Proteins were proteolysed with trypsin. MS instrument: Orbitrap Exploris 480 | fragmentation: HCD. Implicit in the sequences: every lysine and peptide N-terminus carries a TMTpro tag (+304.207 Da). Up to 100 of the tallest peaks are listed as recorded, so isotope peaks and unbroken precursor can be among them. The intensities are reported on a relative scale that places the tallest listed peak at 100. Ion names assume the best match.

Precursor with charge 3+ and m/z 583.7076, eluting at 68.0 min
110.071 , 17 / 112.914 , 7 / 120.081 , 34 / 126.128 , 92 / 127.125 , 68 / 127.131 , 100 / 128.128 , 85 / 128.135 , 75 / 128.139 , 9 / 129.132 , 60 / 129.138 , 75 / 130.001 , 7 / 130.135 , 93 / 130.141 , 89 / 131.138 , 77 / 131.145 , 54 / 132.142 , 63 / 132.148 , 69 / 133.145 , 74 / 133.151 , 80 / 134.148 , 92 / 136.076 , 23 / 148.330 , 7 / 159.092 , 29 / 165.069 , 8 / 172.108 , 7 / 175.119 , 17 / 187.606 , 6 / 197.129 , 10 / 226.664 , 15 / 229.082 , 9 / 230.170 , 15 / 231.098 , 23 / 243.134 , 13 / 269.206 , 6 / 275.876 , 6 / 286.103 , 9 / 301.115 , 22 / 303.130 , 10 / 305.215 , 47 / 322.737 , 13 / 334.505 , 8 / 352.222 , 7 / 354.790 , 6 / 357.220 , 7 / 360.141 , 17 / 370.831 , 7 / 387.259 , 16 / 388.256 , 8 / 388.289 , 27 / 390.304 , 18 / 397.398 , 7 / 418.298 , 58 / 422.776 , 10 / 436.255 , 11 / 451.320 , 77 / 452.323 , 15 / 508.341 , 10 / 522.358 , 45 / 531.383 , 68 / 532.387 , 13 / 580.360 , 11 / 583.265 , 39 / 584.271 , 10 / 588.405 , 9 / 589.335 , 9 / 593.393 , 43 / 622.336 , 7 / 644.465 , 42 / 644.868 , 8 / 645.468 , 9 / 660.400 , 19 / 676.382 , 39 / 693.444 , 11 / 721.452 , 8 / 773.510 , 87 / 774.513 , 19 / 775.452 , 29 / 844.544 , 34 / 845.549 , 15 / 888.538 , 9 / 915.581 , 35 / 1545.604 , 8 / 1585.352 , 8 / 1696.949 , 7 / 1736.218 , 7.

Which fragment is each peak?
451.320 y1 +K
522.358 y2 +A
593.393 y3 +A
721.452 y4 +Q
418.298 b1 +I
531.383 b2 +I
644.465 b3 +L
773.510 b4 +E
844.544 b5 +A
915.581 b6 +A
390.304 a1
243.134 int LE
305.215 whole tag
126.128 tag reporter
127.125 tag reporter
127.131 tag reporter
128.128 tag reporter
128.135 tag reporter
128.139 tag reporter
129.132 tag reporter
129.138 tag reporter
130.135 tag reporter
130.141 tag reporter
131.138 tag reporter
131.145 tag reporter
132.142 tag reporter
132.148 tag reporter
133.145 tag reporter
133.151 tag reporter
134.148 tag reporter
452.323 y1 13C
532.387 b2 13C
645.468 b3 13C
774.513 b4 13C
845.549 b5 13C

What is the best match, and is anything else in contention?
IILEAALQAAK
Match confidence: 0.99

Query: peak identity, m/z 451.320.
The signal at m/z 451.320 is annotated y1: the last residue (K), charge 1+.

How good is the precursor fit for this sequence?
-2.7 ppm, based on a calculated m/z of 583.7092.